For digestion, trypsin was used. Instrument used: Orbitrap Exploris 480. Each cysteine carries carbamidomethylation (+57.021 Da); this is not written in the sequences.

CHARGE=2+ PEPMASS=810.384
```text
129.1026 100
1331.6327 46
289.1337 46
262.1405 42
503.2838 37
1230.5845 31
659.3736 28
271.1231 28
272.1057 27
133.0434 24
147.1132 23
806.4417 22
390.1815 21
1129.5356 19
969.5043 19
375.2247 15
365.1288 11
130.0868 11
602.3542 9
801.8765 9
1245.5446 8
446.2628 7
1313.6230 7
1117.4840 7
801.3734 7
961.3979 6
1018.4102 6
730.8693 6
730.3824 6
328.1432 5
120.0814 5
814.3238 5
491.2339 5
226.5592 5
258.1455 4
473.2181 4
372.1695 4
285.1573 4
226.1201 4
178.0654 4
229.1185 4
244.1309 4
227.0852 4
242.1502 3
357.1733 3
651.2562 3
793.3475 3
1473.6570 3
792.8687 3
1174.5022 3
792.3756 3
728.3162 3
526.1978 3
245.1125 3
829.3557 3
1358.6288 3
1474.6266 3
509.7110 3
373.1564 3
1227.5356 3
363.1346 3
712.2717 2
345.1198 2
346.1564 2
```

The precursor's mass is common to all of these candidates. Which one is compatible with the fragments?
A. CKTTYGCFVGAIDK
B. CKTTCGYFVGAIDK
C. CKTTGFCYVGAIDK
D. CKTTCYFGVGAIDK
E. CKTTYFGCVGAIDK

Candidate D: CKTTCYFGVGAIDK. Matching the b and y ions to the spectrum gives 19 for A, 21 for B, 19 for C, 25 for D and 20 for E.

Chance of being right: 0.99
Peak identities: 147.1132 -> y1, 262.1405 -> y2, 375.2247 -> y3, 446.2628 -> y4, 503.2838 -> y5, 602.3542 -> y6, 659.3736 -> y7, 806.4417 -> y8, 969.5043 -> y9, 1129.5356 -> y10, 1230.5845 -> y11, 1331.6327 -> y12, 289.1337 -> b2, 390.1815 -> b3, 491.2339 -> b4, 651.2562 -> b5, 814.3238 -> b6, 961.3979 -> b7, 1018.4102 -> b8, 509.7110 -> b8++, 1117.4840 -> b9, 1174.5022 -> b10, 1245.5446 -> b11, 1358.6288 -> b12, 1473.6570 -> b13, 129.1026 -> y1-H2O, 130.0868 -> y1-NH3, 244.1309 -> y2-H2O, 245.1125 -> y2-NH3, 1313.6230 -> y12-H2O, 271.1231 -> b2-H2O, 272.1057 -> b2-NH3, 372.1695 -> b3-H2O, 373.1564 -> b3-NH3, 473.2181 -> b4-H2O, 1227.5356 -> b11-H2O, 133.0434 -> a1, 801.3734 -> prec-H2O++, 801.8765 -> prec-NH3++, 229.1185 -> ID internal, 242.1502 -> GAI internal, 285.1573 -> GVGA internal, 363.1346 -> TTC internal, 526.1978 -> TTCY internal, 120.0814 -> imm(F)